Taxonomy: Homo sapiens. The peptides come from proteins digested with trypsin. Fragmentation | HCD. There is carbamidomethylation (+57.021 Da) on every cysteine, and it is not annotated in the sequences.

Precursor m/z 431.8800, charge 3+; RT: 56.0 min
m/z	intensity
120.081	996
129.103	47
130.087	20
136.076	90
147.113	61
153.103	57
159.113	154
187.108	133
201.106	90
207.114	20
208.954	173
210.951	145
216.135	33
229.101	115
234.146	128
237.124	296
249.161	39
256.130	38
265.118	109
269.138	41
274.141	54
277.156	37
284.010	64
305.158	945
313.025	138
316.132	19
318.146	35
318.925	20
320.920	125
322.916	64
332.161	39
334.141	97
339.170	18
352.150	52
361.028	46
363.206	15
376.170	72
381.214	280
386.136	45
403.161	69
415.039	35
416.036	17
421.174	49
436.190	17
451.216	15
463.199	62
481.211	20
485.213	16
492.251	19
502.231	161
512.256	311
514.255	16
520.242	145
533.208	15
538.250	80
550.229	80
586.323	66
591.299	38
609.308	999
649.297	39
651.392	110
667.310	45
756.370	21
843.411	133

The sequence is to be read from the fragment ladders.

Neutral precursor mass: 1292.618 Da, from m/z 431.8800 at charge 3+.

The y ladder begins at 19.018 (water plus a proton) and is read from the C-terminus:
y1 147.113: +128.095 = K
y2 234.146: +87.033 = S
y3 381.214: +147.068 = F
y4 512.256: +131.042 = M
y5 609.308: +97.052 = P
y6 756.370: +147.062 = F
y7 843.411: +87.041 = S
From the last y ion up to MH+: 450.21 = a stretch that the mass alone does not identify

From a start of one proton (1.007), the b ions read from the N-terminal end:
b2 265.118: +264.111 = maybe T + Y; order not shown
b3 352.150: +87.032 = S
b4 451.216: +99.066 = V
b5 538.250: +87.034 = S

Partial sequence: (264.111 Da)SVSFPMFSK.

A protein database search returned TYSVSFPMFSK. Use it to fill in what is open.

TY weighs 264.111, for the gap of 264.111.
Calculated mass 1292.611 Da; observed 1292.618 Da.

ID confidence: firm, 99%
Explained peaks:
- 120.08: imm. F
- 129.10: y1-18
- 130.09: y1-17
- 136.08: imm. Y
- 147.11: y1
- 159.11: internal SV-28
- 187.11: internal SV
- 201.11: internal PM-28
- 216.14: y2-18
- 229.10: internal PM
- 234.15: y2
- 237.12: a2
- 256.13: internal SVS-18
- 265.12: b2
- 274.14: internal SVS
- 305.16: y5^2
- 332.16: internal SFP
- 334.14: b3-18
- 352.15: b3
- 363.21: y3-18
- 376.17: internal FPM
- 381.21: y3
- 451.22: b4
- 463.20: internal SFPM
- 512.26: y4
- 520.24: b5-18
- 538.25: b5
- 591.30: y5-18
- 609.31: y5
- 667.31: b6-18
- 756.37: y6
- 843.41: y7